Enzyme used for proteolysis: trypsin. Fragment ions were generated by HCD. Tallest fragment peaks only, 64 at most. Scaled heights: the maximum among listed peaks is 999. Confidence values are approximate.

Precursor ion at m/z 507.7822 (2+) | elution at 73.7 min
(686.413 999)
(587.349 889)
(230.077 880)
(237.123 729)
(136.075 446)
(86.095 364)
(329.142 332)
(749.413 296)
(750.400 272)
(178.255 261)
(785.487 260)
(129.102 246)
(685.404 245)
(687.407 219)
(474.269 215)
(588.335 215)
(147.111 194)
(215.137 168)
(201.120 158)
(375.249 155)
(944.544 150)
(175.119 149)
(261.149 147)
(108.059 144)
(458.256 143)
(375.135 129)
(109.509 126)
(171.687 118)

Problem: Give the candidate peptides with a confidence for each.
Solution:
1) DNVVILEGR (prob. 0.99)

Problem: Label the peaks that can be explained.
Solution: 86.095 is L/I immonium; 175.119 is y1; 230.077 is b2; 329.142 is b3; 474.269 is y4; 587.349 is y5; 686.413 is y6; 785.487 is y7

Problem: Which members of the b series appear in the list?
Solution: b2 and b3.

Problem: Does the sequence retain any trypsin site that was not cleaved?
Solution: Count: 0.

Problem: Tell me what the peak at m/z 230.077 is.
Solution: The peak at m/z 230.077 is the ion b2, which here means the first 2 residues (DN), charge 1+.